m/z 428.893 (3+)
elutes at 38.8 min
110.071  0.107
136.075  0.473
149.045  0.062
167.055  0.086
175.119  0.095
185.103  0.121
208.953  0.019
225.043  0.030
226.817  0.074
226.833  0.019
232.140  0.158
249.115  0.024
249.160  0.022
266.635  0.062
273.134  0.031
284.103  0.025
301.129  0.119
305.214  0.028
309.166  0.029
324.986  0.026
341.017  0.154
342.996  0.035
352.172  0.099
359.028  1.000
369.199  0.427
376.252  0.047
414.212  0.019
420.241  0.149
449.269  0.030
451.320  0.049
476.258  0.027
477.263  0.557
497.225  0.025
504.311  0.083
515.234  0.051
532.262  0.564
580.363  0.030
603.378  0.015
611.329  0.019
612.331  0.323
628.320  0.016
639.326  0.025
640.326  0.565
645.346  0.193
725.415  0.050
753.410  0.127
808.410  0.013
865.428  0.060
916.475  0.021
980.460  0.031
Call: [TMTpro]-N[Deamidated]GYLYHGR (99%)
Modified residues: a TMTpro tag on the N-terminus and deamidation on N1; Calculated mass: 1283.6583 Da; Intensity explained: 70%; Organism: Bdellovibrio bacteriovorus; Order taken from the database: none
Fragment assignments: 640.33 b3, 532.26 y4, 477.26 b2, 136.08 immonium Y, 369.20 y3, 612.33 a3, 645.35 y5, 232.14 y2, 420.24 b1, 753.41 b4, 185.10 y3^2+, 301.13 int(YH), 110.07 immonium H, 352.17 y3-NH3, 175.12 y1, 266.64 y4^2+, 865.43 y7, 515.23 y4-NH3, 725.42 a4, 273.13 int(YH-CO), 449.27 a2, 305.21 tag ion, 916.48 b5, 414.21 int(LYH), 628.32 y5-NH3, 808.41 y6

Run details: Proteins were subjected to digestion with trypsin. The instrument in this experiment was Orbitrap Fusion Lumos.